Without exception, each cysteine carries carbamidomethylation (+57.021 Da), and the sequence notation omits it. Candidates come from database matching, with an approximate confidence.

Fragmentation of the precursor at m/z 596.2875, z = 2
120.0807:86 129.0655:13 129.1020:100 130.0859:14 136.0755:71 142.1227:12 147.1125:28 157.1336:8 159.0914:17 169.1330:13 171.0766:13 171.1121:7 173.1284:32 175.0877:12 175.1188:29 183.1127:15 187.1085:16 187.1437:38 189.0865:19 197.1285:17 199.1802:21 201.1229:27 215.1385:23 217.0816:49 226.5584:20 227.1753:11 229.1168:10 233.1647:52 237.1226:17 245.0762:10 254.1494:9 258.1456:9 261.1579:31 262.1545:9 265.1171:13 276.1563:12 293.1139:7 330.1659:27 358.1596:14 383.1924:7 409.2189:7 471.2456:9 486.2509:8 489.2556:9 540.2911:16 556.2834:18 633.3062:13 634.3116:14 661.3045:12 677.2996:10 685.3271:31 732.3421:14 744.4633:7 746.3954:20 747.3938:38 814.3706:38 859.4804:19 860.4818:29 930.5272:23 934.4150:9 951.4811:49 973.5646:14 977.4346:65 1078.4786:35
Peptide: ITYEEFFSR [99%]
Mods: none
Chemical formula: C56H78N12O17
Explained intensity: 32%
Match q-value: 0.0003
From protein: Flagellar biosynthetic protein FliP (fliP, U3GKA6)
Measured neutral mass: 1190.560 Da
Order not fixed by the main ion series: F7-S8
Annotated peaks: 120.08 (immonium F); 136.08 (immonium Y); 977.43 (y7); 814.37 (y6); 187.14 (a2); 1078.48 (y8); 685.33 (y5); 175.12 (y1); 215.14 (b2); 556.28 (y4); 197.13 (b2-H2O); 409.22 (y3)
Looks chimeric with: TDLLIDEIEK/2 at m/z 594.82, with 147.11 (y1); 217.08 (b2); 276.16 (y2); 330.17 (b3); 633.31 (y5); 746.40 (y6); 859.48 (y7)

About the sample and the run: Organism: Fervidobacterium pennivorans DSM 9078. The sample: strain: DSM 9078; genome: CP003260. Digestion: trypsin. Acquisition was done on Orbitrap Exploris 480.